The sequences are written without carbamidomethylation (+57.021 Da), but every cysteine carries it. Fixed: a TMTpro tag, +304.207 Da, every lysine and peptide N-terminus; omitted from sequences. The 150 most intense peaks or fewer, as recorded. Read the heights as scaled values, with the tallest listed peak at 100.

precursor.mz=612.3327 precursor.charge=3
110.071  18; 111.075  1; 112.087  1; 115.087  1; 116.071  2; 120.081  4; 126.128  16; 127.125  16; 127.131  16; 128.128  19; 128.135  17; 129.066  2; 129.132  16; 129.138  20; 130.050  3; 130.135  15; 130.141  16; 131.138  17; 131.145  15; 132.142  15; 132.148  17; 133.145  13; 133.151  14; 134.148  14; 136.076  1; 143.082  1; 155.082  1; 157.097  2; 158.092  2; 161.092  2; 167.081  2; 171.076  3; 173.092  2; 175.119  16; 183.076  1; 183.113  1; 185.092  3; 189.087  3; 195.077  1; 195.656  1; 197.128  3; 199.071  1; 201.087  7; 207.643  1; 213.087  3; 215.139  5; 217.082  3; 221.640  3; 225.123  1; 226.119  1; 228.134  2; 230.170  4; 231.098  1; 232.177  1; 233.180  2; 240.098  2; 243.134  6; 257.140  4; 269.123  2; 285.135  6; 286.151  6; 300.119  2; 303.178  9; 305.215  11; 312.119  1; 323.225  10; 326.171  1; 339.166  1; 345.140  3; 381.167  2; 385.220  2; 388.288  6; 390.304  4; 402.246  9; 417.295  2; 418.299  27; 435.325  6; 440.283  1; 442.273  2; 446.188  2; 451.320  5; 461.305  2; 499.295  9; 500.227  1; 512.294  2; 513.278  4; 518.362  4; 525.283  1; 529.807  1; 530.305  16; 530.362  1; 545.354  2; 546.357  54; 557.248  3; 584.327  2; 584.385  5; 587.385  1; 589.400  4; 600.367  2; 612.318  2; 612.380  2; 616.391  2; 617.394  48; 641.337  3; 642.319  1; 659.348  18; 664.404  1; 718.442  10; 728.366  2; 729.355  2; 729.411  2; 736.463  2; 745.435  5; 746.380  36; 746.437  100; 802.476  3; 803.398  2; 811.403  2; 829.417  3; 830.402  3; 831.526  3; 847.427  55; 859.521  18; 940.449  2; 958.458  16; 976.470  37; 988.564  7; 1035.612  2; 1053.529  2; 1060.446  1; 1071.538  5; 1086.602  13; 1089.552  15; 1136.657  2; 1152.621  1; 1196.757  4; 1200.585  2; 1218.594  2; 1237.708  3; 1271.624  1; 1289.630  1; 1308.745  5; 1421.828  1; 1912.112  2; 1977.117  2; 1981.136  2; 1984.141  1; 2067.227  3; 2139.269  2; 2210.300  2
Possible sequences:
- LQAELETSEQVQR, probability 99%
Molecular formula: C71[13C]7H132N20[15N]2O28
Theoretical neutral mass: 1833.9757 Da
Share of listed intensity explained: 81%
Bond coverage: 12 of 12
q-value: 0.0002
Species: Rattus norvegicus
Precursor neutral mass: 1833.976 Da
Stretches of unproven order: none
Identified fragments:
112.087  R-17 immonium
126.128  tag reporter
127.125  tag reporter
127.131  tag reporter
128.128  tag reporter
128.135  tag reporter
129.132  tag reporter
129.138  tag reporter
130.135  tag reporter
130.141  tag reporter
131.138  tag reporter
131.145  tag reporter
132.142  tag reporter
132.148  tag reporter
133.145  tag reporter
133.151  tag reporter
134.148  tag reporter
158.092  y1-17
161.092  TS-28 internal
171.076  TS-18 internal
173.092  AE-28 internal
175.119  y1
183.076  AE-18 internal
189.087  TS internal
199.071  SE-18 internal
201.087  AE internal
213.087  ET-18 internal
215.139  EL-28 internal
217.082  SE internal
225.123  EL-18 internal
228.134  QV internal
231.098  ET internal
243.134  EL internal
257.140  y4-17(2+)
286.151  y2-17
303.178  y2
305.215  intact tag
345.140  SEQ internal
385.220  y3-17
390.304  a1
402.246  y3
418.299  b1
446.188  TSEQ internal
512.294  y4-18
513.278  y4-17
518.362  a2
530.305  y4
546.357  b2
589.400  a3
600.367  b3-17
617.394  b3
641.337  y5-18
642.319  y5-17
659.348  y5
718.442  a4
728.366  y6-18
729.355  y6-17
729.411  b4-17
746.380  y6
746.437  b4
829.417  y7-18
830.402  y7-17
831.526  a5
847.427  y7
859.521  b5
958.458  y8-18
976.470  y8
988.564  b6
1071.538  y9-18
1089.552  y9
1200.585  y10-18
1218.594  y10
1271.624  y11-18
1289.630  y11

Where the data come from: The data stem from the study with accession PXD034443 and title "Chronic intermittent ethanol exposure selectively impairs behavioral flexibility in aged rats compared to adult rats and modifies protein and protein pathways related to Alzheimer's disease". Species: Rattus norvegicus. Recorded for this sample: material: hippocampus; time: young adult (8 weeks old at start); tmt mix: ethanol gavage and water gavage rats; fraction: 14. Protease used: trypsin. Measurements were performed with Q Exactive HF as the instrument.